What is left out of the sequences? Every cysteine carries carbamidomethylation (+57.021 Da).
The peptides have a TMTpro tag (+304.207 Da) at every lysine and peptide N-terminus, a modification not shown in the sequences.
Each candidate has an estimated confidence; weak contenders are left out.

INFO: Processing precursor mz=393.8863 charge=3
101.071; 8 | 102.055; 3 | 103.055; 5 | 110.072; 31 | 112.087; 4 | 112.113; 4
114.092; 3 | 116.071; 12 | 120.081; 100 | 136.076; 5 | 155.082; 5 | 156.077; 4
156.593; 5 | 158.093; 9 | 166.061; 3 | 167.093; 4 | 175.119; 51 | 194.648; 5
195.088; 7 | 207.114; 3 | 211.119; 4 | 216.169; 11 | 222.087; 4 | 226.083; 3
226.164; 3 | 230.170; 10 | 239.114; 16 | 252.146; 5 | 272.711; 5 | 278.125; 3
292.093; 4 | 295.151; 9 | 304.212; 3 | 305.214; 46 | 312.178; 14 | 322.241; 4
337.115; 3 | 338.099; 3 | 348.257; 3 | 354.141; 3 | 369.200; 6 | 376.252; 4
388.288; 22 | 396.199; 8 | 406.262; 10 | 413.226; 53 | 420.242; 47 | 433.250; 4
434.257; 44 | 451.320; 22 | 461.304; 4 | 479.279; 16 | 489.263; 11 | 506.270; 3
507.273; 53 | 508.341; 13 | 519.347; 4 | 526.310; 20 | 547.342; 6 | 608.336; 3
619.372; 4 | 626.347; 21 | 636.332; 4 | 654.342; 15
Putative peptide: DSFITHR (prob. 98%)
Chemical formula: C46[13C]7H83N13[15N]2O15
Error: +0.2 ppm
Explained intensity: 65%
Cleavages seen: 6 of 6
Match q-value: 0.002
Observed mass: 1178.637 Da
Assigned peaks: H immonium (110.072); R-NH3 immonium (112.087); F immonium (120.081); y(2)++ (156.593); y(1)-NH3 (158.093); y(1) (175.119); y(3)++ (207.114); int(TH-CO) (211.119); int(TH) (239.114); y(2)-NH3 (295.151); cleaved tag (305.214); y(2) (312.178); y(3)-NH3 (396.199); y(3) (413.226); b(1) (420.242); a(2) (479.279); b(2)-H2O (489.263); b(2) (507.273); y(4) (526.310); a(3) (626.347); b(3)-H2O (636.332); b(3) (654.342)

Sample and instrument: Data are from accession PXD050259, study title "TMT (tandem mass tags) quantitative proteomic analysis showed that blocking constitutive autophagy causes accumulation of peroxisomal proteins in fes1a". The sample was sourced from Arabidopsis thaliana. The sample: material: seedlings; medium: MS solid medium. enzyme=trypsin. Recorded with HCD fragmentation (instrument: Q Exactive HF).